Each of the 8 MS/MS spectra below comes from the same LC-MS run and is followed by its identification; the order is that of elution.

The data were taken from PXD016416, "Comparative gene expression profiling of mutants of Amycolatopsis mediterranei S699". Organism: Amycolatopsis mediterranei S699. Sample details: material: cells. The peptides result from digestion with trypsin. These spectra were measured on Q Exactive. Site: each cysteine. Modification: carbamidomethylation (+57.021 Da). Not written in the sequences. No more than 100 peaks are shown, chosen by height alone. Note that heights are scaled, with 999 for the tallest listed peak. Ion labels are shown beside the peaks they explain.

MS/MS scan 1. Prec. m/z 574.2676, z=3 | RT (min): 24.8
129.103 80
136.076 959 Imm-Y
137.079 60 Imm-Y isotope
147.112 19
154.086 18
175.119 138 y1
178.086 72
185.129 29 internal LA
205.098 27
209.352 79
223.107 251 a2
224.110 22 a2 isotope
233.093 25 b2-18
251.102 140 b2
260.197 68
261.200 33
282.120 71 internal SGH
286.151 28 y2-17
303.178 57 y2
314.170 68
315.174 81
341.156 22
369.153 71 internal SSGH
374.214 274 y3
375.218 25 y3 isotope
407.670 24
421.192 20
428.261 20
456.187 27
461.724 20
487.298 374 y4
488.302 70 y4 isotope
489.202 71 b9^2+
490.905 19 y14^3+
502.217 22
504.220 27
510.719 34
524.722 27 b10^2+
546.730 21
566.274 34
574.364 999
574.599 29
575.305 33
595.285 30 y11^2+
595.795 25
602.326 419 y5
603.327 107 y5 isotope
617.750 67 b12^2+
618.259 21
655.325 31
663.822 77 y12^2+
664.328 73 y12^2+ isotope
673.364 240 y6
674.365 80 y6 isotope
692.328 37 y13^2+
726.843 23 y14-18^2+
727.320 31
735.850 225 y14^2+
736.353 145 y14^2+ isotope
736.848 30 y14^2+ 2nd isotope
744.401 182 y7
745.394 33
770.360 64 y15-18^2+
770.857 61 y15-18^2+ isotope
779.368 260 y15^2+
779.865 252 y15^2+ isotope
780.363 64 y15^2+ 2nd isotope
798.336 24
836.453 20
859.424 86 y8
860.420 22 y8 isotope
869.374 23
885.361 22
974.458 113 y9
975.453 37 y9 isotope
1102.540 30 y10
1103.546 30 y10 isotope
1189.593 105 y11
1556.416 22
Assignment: YSSGHSKDDAADLAQR
How sure: confident, 99%

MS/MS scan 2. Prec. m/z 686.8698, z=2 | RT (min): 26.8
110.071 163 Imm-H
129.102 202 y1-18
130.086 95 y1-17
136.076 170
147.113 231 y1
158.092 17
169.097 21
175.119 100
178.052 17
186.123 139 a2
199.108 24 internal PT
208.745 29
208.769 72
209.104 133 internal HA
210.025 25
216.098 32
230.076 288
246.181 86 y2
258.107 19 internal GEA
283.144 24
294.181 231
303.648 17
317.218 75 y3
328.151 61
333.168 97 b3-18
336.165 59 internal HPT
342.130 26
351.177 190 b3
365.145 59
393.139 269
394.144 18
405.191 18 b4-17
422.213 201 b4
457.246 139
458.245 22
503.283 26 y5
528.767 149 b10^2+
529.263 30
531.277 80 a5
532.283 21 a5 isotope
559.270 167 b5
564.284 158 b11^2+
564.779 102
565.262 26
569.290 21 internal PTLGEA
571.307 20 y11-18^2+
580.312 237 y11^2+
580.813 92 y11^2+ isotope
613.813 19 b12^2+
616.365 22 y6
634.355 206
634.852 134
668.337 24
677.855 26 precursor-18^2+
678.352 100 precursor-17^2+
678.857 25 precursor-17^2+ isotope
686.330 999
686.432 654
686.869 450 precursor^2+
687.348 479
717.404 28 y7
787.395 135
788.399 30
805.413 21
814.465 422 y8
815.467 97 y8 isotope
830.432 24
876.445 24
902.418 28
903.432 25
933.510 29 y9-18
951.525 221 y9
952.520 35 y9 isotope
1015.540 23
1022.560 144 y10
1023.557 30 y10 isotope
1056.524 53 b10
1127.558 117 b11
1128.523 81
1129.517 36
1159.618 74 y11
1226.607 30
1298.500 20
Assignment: NVHAHPTLGEAVK
How sure: confident, 99%

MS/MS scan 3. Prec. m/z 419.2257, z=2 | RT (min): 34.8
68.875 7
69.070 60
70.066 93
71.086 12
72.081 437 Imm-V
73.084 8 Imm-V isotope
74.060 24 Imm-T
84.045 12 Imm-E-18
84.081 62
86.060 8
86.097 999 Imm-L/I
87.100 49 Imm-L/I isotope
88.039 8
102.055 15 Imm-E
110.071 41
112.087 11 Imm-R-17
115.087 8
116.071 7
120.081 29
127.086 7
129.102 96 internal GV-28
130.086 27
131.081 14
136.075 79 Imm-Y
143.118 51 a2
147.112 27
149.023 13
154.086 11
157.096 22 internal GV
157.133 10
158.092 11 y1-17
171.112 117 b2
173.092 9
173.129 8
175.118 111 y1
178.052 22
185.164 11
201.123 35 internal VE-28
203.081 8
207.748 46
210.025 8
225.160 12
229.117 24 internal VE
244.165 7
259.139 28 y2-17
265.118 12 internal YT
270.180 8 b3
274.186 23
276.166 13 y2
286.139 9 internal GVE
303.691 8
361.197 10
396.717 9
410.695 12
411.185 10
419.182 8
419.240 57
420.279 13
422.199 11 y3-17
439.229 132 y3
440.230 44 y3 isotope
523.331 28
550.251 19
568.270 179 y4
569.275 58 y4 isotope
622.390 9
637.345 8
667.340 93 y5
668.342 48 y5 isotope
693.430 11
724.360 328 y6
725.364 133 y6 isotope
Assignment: IGVEYTR
How sure: confident, 99%

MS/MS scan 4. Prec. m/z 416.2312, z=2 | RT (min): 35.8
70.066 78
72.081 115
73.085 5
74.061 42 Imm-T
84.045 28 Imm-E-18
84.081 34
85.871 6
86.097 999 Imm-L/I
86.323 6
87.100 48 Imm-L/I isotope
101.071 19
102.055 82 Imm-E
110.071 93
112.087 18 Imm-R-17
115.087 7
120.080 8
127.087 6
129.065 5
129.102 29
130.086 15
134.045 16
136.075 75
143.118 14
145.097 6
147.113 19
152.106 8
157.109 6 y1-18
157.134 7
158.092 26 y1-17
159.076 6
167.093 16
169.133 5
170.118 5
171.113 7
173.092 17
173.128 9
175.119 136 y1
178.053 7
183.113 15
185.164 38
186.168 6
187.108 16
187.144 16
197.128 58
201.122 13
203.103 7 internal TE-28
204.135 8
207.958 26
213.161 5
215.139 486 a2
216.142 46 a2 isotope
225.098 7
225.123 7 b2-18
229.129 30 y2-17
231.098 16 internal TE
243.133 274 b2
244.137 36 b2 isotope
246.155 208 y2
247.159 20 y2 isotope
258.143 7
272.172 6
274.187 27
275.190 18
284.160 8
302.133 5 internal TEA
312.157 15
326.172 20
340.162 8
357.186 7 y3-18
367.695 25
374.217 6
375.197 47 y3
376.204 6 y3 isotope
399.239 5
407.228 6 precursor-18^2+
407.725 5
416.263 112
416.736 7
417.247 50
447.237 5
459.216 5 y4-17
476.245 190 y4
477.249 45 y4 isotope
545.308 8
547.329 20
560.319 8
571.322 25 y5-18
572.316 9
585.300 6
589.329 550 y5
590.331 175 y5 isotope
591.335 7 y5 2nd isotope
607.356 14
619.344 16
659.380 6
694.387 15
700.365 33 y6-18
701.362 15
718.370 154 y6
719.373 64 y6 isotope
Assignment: LELTEAR
How sure: confident, 99%

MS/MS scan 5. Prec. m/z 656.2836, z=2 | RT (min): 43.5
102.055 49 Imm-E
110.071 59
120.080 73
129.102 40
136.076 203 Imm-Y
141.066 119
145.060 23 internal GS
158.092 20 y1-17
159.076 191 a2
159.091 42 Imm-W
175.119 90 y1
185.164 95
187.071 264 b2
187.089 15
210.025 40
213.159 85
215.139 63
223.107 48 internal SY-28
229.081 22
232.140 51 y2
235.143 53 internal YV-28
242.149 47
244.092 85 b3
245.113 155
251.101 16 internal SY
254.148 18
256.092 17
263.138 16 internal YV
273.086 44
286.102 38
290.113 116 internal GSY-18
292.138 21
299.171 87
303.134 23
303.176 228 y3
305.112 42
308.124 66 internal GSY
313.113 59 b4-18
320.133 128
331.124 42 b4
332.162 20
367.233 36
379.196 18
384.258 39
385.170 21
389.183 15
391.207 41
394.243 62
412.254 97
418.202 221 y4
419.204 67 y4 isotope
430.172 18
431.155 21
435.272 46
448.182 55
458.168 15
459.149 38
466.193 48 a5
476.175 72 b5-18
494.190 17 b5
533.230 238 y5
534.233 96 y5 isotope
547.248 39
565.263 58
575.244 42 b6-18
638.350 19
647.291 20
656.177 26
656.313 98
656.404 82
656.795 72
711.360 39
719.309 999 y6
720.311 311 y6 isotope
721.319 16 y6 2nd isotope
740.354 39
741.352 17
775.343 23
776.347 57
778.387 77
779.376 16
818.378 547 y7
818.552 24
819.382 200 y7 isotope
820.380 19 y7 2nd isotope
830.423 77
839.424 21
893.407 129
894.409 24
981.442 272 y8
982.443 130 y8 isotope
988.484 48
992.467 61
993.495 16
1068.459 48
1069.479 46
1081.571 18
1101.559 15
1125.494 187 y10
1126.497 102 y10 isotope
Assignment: GEGSYVWDDAGR
How sure: confident, 99%

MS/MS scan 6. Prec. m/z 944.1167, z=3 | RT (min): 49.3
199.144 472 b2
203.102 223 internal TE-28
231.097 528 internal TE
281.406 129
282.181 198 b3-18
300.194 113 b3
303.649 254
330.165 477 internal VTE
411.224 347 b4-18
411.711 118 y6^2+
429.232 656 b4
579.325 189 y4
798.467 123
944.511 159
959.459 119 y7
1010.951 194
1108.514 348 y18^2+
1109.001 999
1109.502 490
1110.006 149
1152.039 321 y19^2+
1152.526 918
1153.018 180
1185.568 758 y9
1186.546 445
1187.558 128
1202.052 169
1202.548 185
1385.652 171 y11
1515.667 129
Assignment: VVTEVSPVGDFWEAEPEHQDYLQR
How sure: fairly confident, 90%

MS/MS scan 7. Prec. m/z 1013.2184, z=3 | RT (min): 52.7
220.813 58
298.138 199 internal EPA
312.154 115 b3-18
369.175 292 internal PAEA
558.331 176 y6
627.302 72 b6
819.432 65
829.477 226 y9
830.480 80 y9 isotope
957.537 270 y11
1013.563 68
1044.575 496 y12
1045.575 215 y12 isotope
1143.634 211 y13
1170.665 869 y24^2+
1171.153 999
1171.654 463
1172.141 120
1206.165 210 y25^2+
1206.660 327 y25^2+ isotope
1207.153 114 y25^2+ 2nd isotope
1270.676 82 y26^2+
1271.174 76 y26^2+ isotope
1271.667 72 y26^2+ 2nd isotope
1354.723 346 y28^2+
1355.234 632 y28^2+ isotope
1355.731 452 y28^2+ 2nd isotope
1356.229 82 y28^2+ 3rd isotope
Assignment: VTEPAEAPLTFRPDGTVLVSGAGTLGALAAR
How sure: fairly confident, 90%

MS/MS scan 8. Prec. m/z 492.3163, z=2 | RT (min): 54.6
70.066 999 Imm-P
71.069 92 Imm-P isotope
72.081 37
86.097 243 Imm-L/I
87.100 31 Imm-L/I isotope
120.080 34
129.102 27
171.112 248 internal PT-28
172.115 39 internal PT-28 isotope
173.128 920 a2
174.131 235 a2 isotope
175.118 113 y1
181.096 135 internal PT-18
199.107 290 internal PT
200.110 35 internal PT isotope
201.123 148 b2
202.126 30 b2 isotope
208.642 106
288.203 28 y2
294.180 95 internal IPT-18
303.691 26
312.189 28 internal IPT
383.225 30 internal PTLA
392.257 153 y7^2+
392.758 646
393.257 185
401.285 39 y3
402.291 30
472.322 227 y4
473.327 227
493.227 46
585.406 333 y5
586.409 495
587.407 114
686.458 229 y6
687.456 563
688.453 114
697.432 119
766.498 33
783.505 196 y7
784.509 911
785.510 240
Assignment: SIPTLAIIR
How sure: confident, 99%